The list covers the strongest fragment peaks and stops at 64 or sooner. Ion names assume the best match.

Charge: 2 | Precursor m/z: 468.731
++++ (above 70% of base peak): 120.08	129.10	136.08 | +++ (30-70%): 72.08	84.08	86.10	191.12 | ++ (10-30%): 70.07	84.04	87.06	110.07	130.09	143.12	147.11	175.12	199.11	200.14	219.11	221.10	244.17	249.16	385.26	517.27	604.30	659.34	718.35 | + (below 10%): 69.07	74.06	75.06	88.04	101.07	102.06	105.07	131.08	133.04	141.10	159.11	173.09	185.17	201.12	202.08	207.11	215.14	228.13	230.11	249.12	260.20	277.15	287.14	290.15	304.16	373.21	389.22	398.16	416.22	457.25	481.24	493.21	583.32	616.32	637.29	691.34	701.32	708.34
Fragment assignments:
175.12  y1
290.15  y2
389.22  y3
517.27  y5
604.30  y6
718.35  y7
219.11  b2
701.32  y7-17
191.12  a2
228.13  int GAV
72.08  imm. V
87.06  imm. N
88.04  imm. D
120.08  imm. F
Peptide call: AFNSGAVDR
Assignment confidence: 80%

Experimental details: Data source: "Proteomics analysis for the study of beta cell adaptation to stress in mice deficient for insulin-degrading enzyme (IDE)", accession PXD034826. The sample was obtained from Mus musculus. Recorded for this sample: strain: NOD; material: pancreatic islets. The protein sample was treated with trypsin for digestion. The instrument was timsTOF. The software merged each recognised isotope cluster into one peak at charge 1.